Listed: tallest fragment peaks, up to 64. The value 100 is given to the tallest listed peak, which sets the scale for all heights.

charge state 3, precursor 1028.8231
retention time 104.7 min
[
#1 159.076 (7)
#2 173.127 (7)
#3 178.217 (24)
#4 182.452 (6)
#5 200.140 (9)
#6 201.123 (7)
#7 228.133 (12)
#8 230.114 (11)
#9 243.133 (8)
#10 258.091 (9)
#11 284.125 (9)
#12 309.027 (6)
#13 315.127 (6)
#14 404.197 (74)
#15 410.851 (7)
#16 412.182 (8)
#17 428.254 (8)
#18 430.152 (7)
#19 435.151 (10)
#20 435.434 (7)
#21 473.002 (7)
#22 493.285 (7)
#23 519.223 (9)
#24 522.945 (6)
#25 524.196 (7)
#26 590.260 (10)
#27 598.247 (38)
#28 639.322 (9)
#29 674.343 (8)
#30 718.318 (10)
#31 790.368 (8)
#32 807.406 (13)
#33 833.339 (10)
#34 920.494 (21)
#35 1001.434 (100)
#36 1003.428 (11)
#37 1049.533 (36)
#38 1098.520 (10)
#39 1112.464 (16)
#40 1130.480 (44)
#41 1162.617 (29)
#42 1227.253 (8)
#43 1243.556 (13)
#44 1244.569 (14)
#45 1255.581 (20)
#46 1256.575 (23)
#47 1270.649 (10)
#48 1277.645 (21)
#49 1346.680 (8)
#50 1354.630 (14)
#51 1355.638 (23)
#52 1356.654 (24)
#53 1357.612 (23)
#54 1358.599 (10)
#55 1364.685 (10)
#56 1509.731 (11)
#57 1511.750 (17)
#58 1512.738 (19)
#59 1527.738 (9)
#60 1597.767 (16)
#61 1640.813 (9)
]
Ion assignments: 404.197 y3 +PC[Carbamidomethyl]K, 519.223 y4 +D, 590.260 y5 +A, 718.318 y6 +Q, 833.339 y7 +D, 1001.434 y9 +PA, 1130.480 y10 +E, 1243.556 y11 +I, 1357.612 y12 +N, 159.076 b2 +SA, 230.114 b3 +A, 807.406 b8, 920.494 b9 +L, 1049.533 b10 +E, 1162.617 b11 +I, 1277.645 b12 +D, 639.322 b12 2+, 1364.685 b13 +S, 1527.738 b14 +Y, 1112.464 y10-H2O, 1255.581 y22-H2O 2+, 412.182 b5-NH3, 1346.680 b13-H2O, 1509.731 b14-H2O, 1597.767 b15-NH3, 173.127 int(SL-CO), 200.140 int(LN-CO), 201.123 int(SL), 228.133 int(LN), 243.133 int(LE), 258.091 int(PC[Carbamidomethyl]), 284.125 int(PAD), 598.247 int(PADQAD), 1244.569 y11 M+1
Suggested sequence: SAAAQQLHLEIDSYSLNIEPADQADPC[Carbamidomethyl]K
Chance of being right: 99%
Could also be: none
Mods: carbamidomethylation on C27
Chemical formula: C131H206N36O48S
Calculated monoisotopic mass: 3083.4506 Da
Mass error: -1.0 ppm
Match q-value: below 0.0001
Organism: Homo sapiens
Observed mass: 3083.447 Da

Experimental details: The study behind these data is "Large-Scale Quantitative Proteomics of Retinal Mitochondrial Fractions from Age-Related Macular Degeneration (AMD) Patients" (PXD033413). Sample source (organism): Homo sapiens. Experimental condition: material: retinal pigment epithelium, organelle-enriched fraction; clinical group: early AMD (Minnesota Grading System stage 2). Proteins were digested with trypsin. Spectra were acquired on Orbitrap Fusion Lumos.